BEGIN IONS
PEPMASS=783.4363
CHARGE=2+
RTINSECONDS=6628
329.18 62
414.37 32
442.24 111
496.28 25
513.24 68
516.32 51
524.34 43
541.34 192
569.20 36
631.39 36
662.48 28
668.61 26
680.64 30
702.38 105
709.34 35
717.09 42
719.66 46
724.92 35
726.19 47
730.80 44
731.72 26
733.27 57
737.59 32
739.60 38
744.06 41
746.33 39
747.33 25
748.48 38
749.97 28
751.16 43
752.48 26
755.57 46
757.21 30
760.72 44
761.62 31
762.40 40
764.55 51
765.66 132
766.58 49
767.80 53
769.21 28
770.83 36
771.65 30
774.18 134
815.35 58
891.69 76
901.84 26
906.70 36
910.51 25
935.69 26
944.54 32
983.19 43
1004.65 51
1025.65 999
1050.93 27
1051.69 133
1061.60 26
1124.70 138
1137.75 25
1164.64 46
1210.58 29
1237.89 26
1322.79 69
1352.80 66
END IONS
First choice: NVDIVPIIADVQNR (confidence 0.99)
Modified residues: none; Molecular formula: C68H116N20O22; Calculated monoisotopic mass: 1564.8573 Da; Mass error: +0.5 ppm; Explained intensity: 49%; Protein's organism: Staphylococcus aureus; Neutral mass: 1564.858 Da
Fragment ions: 1025.65 [y9]; 541.34 [b5]; 1124.70 [y10]; 774.18 [p-H2O++]; 442.24 [b4]; 702.38 [y6]; 1352.80 [y12]; 329.18 [b3]; 516.32 [y4]; 524.34 [b5-NH3]; 631.39 [y5]; 1237.89 [y11]; 935.69 [b9]; 910.51 [y8-H2O]

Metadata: Organism: Staphylococcus aureus subsp. aureus str. Newman. Sample conditions: strain: Newman; material: cells; medium: chemically defined medium without methionine; treatment: methionine addition after methionine deprivation; dose: 10 mM methionine; time: 60 min after methionine addition; method: Orbitrap Elite, label-free. The peptides come from proteins digested with trypsin. Fragmentation was done with CID. Fragment masses are of low resolution, good to about 0.5 m/z.